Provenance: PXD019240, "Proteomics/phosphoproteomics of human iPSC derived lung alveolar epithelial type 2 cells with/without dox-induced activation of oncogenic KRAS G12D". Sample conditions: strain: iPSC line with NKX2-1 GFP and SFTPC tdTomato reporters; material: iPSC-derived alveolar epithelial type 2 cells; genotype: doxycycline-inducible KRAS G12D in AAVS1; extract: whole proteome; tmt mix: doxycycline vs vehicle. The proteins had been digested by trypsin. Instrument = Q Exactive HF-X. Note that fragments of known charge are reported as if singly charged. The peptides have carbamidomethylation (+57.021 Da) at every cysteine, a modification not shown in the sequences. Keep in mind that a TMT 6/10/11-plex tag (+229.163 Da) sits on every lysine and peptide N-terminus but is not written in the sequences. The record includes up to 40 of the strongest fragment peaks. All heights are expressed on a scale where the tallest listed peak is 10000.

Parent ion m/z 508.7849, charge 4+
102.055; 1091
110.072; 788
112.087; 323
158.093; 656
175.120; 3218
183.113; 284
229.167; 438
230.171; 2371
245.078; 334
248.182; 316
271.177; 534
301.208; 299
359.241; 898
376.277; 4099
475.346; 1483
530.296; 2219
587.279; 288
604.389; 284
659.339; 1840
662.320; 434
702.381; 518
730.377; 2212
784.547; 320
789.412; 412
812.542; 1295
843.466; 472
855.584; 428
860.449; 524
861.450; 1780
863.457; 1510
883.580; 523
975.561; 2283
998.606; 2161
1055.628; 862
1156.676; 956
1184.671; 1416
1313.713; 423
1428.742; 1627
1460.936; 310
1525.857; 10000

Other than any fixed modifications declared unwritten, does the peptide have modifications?
Modifications to report: none.

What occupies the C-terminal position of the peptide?
K, lysine.

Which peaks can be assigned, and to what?
- y1 +K, 376.277
- y2 +V, 475.346
- y3 +E, 604.389
- b1 +A, 301.208
- b4 +GPK, 812.542
- b5 +A, 883.580
- b6 +D, 998.606
- b7 +G, 1055.628
- b8 +E, 1184.671
- b9 +E, 1313.713
- b10 +D, 1428.742
- a4, 784.547
- a5, 855.584
- a8, 1156.676
- imm(E), 102.055
- whole tag, 230.171

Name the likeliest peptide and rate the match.
1) AGPKADGEEDEVK, high

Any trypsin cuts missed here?
Count: 1. Location: after K4.

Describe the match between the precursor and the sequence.
The theoretical value, m/z 508.7846, yields a relative error of +0.6 ppm.

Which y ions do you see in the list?
y1, y2 and y3.

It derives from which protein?
Spliceosome associated factor 3, U4/U6 recycling protein (SART3, Q15020), residues 18 to 30.